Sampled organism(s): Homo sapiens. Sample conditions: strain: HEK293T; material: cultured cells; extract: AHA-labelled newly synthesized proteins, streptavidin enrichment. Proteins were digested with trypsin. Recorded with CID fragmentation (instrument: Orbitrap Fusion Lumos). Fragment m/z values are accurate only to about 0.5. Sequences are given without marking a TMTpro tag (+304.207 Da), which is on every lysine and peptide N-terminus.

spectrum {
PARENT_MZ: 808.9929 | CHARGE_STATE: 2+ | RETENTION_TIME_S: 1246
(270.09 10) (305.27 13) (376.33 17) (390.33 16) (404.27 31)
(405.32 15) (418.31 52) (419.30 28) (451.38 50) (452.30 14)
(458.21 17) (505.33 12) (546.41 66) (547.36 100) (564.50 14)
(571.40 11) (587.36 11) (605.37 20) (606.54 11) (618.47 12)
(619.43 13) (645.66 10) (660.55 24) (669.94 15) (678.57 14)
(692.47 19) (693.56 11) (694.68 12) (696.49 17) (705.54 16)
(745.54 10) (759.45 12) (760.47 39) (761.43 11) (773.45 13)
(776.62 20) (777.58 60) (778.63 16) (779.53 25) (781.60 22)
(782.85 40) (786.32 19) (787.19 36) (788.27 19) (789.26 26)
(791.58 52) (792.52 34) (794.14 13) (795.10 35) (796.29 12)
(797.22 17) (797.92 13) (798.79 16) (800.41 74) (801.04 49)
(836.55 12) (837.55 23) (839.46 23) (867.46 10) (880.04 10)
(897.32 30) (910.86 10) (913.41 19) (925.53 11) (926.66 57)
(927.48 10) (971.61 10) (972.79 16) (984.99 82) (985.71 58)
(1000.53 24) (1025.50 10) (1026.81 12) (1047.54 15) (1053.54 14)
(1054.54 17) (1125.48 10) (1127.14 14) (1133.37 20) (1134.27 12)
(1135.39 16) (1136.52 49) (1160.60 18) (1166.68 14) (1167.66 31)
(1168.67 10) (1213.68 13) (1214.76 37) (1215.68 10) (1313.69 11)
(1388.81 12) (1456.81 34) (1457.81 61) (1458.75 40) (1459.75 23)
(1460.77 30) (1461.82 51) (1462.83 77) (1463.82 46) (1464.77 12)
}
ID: VTLYGSQIK
Match confidence: 0.99
Mods: only the fixed ones
Elemental formula: C62[13C]14H127N13[15N]4O20
Bond coverage: 8 of 8
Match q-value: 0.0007
Stretches of unproven order: none
Annotated peaks:
451.38	y1
564.50	y2
692.47	y3
779.53	y4
390.33	y4++
836.55	y5
1213.68	y8
404.27	b1
505.33	b2
618.47	b3
781.60	b4
925.53	b6
1053.54	b7
1166.68	b8
546.41	y2-H2O
376.33	a1
800.41	precursor-H2O++
452.30	y1 isotope
693.56	y3 isotope